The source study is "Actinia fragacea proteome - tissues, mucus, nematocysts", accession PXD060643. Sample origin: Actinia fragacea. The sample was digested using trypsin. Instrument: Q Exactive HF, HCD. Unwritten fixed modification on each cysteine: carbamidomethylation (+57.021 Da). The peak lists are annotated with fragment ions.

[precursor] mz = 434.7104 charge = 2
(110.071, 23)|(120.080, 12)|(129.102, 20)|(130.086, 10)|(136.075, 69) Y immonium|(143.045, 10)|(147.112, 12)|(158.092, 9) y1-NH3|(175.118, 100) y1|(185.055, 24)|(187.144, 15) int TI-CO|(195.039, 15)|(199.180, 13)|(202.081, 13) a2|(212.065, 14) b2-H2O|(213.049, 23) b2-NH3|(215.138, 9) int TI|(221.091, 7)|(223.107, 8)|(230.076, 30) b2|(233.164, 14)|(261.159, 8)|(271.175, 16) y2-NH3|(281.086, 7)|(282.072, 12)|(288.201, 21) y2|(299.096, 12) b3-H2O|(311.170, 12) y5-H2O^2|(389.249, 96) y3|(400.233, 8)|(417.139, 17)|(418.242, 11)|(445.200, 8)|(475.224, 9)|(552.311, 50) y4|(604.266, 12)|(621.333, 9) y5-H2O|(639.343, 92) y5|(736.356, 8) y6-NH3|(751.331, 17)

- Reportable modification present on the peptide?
  No modifications to list.

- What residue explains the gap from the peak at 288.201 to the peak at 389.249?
  Between the peaks lies a gap of 101.048, matching threonine (T), for which the residue mass is 101.048.

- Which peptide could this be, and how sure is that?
  DNSYTIR 0.99

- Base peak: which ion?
  The identity of the m/z 175.118 peak is y1: the last residue (R), charge 1+.